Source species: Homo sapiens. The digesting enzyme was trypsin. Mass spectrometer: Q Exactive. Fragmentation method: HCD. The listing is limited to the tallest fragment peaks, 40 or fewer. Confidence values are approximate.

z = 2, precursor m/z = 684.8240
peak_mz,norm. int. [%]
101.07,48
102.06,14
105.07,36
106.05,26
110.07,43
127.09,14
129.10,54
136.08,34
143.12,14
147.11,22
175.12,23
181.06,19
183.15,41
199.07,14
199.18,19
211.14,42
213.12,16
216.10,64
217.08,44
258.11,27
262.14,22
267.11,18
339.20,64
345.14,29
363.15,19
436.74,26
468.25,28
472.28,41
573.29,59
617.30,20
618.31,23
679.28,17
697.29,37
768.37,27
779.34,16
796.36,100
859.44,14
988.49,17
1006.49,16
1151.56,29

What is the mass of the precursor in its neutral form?
1367.633 Da, where the mass equals 2 times (m/z − 1.00728).

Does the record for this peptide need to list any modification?
Nope.

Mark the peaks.
m/z 106.05: y1
m/z 363.15: y3
m/z 573.29: y5
m/z 988.49: y9
m/z 267.11: b2
m/z 697.29: b6
m/z 796.36: b7
m/z 1006.49: b9
m/z 217.08: y2-H2O
m/z 345.14: y3-H2O
m/z 679.28: b6-H2O
m/z 779.34: b7-NH3
m/z 768.37: a7
m/z 339.20: internal PLQ
m/z 468.25: internal PLQE
m/z 101.07: immonium Q
m/z 102.06: immonium E
m/z 110.07: immonium H

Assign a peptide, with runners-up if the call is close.
HENTSQVPLQES [99%]